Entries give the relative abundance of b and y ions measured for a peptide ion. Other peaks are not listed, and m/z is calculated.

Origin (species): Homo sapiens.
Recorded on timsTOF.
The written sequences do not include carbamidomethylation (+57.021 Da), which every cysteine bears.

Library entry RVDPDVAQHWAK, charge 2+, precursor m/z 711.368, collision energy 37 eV
371.204	546	b3
404.229	566	y3
468.257	999	b4
541.288	360	y4
583.283	536	b5
669.347	700	y5
682.352	556	b6
740.384	360	y6
753.389	278	b7
881.448	700	b8
1018.506	93	b9
1051.532	844	y9

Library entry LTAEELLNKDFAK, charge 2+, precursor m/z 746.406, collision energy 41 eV
365.218	671	y3
415.219	182	b4
480.245	433	y4
544.261	650	b5
608.340	643	y5
657.345	719	b6
722.383	719	y6
835.467	559	y7
948.551	91	y8
1077.594	999	y9
1127.594	154	b10
1206.636	133	y10
1274.663	251	b11
1277.674	175	y11
1378.721	70	y12

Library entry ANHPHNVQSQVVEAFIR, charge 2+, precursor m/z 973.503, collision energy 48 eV
635.351	368	y5
671.301	486	b6
734.420	644	y6
770.369	933	b7
1048.579	999	y9
1311.655	394	b12

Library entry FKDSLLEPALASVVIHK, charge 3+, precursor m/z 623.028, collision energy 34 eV
284.172	411	y2
391.198	363	b3
397.256	737	y3
465.750	481	b8 2+
496.324	337	y4
501.269	134	b9 2+
517.821	657	y10 2+
591.314	385	b5
593.329	235	b11 2+
595.393	732	y5
682.425	272	y6
686.380	556	b13 2+
704.398	251	b6
753.462	999	y7
833.440	614	b7
866.546	721	y8
937.583	48	y9
1001.530	230	b9
1034.636	369	y10
1163.678	449	y11
1276.762	139	y12

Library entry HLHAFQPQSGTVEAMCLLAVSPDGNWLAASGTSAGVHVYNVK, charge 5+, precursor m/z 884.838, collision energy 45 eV
458.256	999	y8 2+
459.246	760	b4
602.797	805	b11 2+
606.315	432	b5
622.356	470	y5
652.331	805	b12 2+
695.360	731	y14 2+
716.852	686	b13 2+
730.878	552	y15 2+
734.373	507	b6
752.371	768	b14 2+
759.415	97	y6
817.891	462	b15 2+
858.483	97	y7
897.906	813	b16 2+
986.542	82	y9
1023.506	350	y20 2+
1046.509	708	b19 2+
1103.538	75	b10
1115.548	470	y22 2+
1200.601	977	y24 2+
1231.643	246	y12

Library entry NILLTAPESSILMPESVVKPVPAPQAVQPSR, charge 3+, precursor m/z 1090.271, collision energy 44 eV
228.134	407	b2
341.218	429	b3
454.302	999	b4
555.350	851	b5
623.849	503	y12 2+
626.387	718	b6
882.479	74	y8
943.528	843	y18 2+
1026.547	318	b10
1139.631	252	b11
1322.212	252	y25 2+
1357.731	340	y26 2+
1408.255	200	y27 2+

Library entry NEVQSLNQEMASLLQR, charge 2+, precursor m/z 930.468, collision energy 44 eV
244.093	318	b2
343.161	599	b3
416.262	414	y3
471.220	503	b4
529.346	370	y4
558.252	562	b5
616.378	377	y5
671.336	229	b6
687.415	999	y6
818.455	518	y7
913.437	548	b8
947.498	222	y8
1075.556	67	y9
1173.521	289	b10
1189.599	281	y10
1244.558	377	b11
1389.715	400	y12
1517.774	74	y13
1557.758	74	b14

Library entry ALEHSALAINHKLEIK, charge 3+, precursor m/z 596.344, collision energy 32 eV
260.197	371	y2
384.242	757	y6 2+
451.230	386	b4
502.324	999	y4
533.324	522	y9 2+
538.262	659	b5
609.299	492	b6
630.419	893	y5
643.354	522	b12 2+
668.901	659	y12 2+
699.896	356	b13 2+
722.383	356	b7
737.430	734	y13 2+
764.418	787	b14 2+
767.477	492	y6
793.420	431	b8
801.952	855	y14 2+
820.960	999	b15 2+
881.520	590	y7
906.504	462	b9
994.604	280	y8
1178.726	522	y10

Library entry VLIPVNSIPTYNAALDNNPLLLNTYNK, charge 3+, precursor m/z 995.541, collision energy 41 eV
213.160	999	b2
261.156	216	y2
326.244	295	b3
424.219	350	y3
522.365	285	b5
525.267	207	y4
538.311	258	y9 2+
595.332	253	y10 2+
636.408	267	b6
639.310	483	y5
709.867	732	y12 2+
723.440	262	b7
752.394	368	y6
836.524	244	b8
865.478	189	y7
976.000	318	y17 2+
978.562	51	y8
1075.050	354	y19 2+
1075.615	253	y9
1131.592	470	y20 2+
1189.658	41	y10
1303.700	299	y11
1418.727	110	y12